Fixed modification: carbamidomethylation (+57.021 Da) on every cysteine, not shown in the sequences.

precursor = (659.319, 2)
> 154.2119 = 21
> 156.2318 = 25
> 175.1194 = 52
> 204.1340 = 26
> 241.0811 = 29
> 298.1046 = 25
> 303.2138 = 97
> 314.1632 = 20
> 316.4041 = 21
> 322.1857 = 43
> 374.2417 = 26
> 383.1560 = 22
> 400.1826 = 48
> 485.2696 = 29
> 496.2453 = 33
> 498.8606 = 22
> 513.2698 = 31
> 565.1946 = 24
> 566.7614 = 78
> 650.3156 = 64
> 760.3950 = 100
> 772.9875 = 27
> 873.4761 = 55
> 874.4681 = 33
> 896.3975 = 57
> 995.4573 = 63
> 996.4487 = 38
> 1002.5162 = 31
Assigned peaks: 175.12 -> y1, 298.10 -> b3-H2O, 303.21 -> y2, 650.32 -> parent-H2O++, 760.40 -> y6, 873.48 -> y7, 1002.52 -> y8
Rank 1: EGEELNEVDKR
Posterior probability: 0.99
Modified residues: none | Formula: C53H88N16O23 | Share of listed intensity explained: 37% | Bonds covered: 5 of 10 | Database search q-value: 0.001 | Protein: diguanylate cyclase (aq_689, O66912) | Location: 13-23 | Organism: Aquifex aeolicus | Neutral mass: 1316.623 Da

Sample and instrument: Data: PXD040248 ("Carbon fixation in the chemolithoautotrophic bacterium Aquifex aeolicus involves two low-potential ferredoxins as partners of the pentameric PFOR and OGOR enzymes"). Sample source (organism): Aquifex aeolicus. Sample details: strain: VF5; material: cells; medium: SME mineral medium with H2/CO2 and thiosulfate; time: late exponential phase; extract: soluble fraction. Proteins were proteolysed with trypsin. For these measurements the instrument was Q Exactive and fragmentation was done by HCD.